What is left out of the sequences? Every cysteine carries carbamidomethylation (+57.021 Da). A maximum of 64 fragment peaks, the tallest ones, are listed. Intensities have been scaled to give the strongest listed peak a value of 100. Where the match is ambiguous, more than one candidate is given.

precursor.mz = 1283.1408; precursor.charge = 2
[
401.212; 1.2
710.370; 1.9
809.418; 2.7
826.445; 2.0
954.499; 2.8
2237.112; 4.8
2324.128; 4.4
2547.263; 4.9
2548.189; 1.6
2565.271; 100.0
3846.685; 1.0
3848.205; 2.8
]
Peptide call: QISPMGLVQPAAAVVFDYYNPER
Assignment confidence: 60%
Other candidates: none in contention
Identified fragments: 401.212 -> y3, 809.418 -> b8-NH3, 826.445 -> b8, 954.499 -> b9, 2237.112 -> y20, 2324.128 -> y21, 2565.271 -> parent

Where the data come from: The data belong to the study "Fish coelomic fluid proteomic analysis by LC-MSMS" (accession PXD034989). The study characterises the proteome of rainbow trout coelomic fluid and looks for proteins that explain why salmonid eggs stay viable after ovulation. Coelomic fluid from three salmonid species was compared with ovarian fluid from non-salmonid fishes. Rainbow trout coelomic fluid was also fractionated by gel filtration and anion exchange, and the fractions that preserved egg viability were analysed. Digestion of the proteins employed trypsin. Source instrument: timsTOF Pro.